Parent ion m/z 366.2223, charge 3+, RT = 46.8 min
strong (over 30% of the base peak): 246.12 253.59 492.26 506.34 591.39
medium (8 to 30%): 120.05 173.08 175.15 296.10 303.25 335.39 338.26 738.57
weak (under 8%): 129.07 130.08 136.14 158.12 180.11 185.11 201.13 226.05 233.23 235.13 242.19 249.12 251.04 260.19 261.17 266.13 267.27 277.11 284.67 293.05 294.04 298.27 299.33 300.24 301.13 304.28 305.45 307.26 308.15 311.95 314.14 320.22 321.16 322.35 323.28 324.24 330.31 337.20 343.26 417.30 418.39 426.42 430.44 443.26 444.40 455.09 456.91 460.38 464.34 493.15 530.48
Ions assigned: 120.05 Imm-F; 136.14 Imm-Y; 158.12 y1-17; 175.15 y1; 246.12 y2; 253.59 y4^2; 296.10 b5^2; 303.25 y5^2; 492.26 b4; 493.15 b4+i; 506.34 y4; 591.39 b5; 738.57 b6
Best match: KYSIVFIAR [99%]
Mods: none; Explained intensity: 59%; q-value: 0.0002; Order not fixed by the main ion series: K1-I4

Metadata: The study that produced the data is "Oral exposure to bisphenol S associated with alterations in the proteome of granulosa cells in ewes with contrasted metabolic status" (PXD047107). The sample was taken from Ovis aries. The study examines how chronic oral bisphenol S exposure (0 or 50 µg/kg/day) affects the granulosa cell proteome of ewes on restricted or well-fed diets, in a 2x2 design with 4 pooled biological replicates per group. Proteolysis: trypsin. MS instrument: LTQ Orbitrap Velos. The fragment scans are low resolution (about ±0.5 m/z).